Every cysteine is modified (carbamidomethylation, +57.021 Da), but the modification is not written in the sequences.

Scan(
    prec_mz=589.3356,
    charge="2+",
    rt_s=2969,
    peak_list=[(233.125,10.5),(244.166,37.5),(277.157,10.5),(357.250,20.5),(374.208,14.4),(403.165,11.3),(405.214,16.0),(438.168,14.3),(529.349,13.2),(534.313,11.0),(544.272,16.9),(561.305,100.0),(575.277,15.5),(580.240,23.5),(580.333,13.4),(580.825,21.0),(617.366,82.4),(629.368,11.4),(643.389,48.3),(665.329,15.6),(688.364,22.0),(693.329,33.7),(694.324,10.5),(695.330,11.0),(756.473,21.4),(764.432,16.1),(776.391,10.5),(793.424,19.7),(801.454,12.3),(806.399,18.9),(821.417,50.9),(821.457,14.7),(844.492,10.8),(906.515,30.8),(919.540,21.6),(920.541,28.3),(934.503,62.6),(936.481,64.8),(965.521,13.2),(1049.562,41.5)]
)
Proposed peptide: KLDGFP[Oxidation]FLPK (75%)
Matched peaks: 244.166 (y2), 357.250 (y3), 617.366 (y5), 764.432 (y6), 821.457 (y7), 936.481 (y8), 1049.562 (y9), 561.305 (b5), 821.417 (b7), 934.503 (b8), 374.208 (y6-NH3++), 544.272 (b5-NH3), 793.424 (a7), 580.333 (p-H2O++), 580.825 (p-NH3++)

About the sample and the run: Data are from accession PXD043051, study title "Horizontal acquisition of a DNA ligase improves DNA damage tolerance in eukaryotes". organism=Adineta vaga. The sample: material: whole animal soluble protein extract. Proteins were digested with trypsin. The experiment used timsTOF Pro as its mass spectrometer.